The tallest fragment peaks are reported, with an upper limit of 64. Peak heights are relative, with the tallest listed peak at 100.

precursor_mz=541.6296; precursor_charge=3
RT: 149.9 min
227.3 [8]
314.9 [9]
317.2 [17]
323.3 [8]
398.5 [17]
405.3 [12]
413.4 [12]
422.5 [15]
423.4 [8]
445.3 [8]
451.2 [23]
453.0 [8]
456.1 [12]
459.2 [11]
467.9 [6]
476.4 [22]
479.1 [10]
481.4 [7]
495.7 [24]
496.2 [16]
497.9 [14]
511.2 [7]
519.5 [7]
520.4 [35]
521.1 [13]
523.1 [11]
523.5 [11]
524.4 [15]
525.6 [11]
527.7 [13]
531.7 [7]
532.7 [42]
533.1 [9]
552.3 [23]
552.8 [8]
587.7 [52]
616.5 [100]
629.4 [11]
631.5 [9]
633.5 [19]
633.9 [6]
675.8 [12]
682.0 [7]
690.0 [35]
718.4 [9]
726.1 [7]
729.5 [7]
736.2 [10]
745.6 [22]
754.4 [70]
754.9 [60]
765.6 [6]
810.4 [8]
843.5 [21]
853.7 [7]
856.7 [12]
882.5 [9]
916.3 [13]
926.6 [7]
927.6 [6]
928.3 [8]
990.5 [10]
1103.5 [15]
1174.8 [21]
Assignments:
227.3 y2-H2O
496.2 b6 2+
520.4 y5
552.3 b7 2+
587.7 b8 2+
616.5 b9 2+
633.5 y6
690.0 b10 2+
729.5 b4
745.6 b11-H2O 2+
754.4 b11 2+
843.5 b5
990.5 b6
1103.5 b7
1174.8 b8
Top candidate: [+304.2071]-E[-18.0106]IVTNFLAGFEP
Confidence: unlikely
Not ruled out: [+304.2071]-EIVT[-18.0106]NFLAGFEP [unlikely]

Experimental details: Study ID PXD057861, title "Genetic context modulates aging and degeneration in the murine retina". The specimen is from Mus musculus. Sample details: material: retina; mixed conditions: nine mouse strains at 4, 12 and 18 months, both sexes, plus pooled carrier channel. The peptides come from proteins digested with trypsin. Acquisition details: instrument Orbitrap Eclipse, fragmentation CID. Fragment m/z values are accurate only to about 0.5.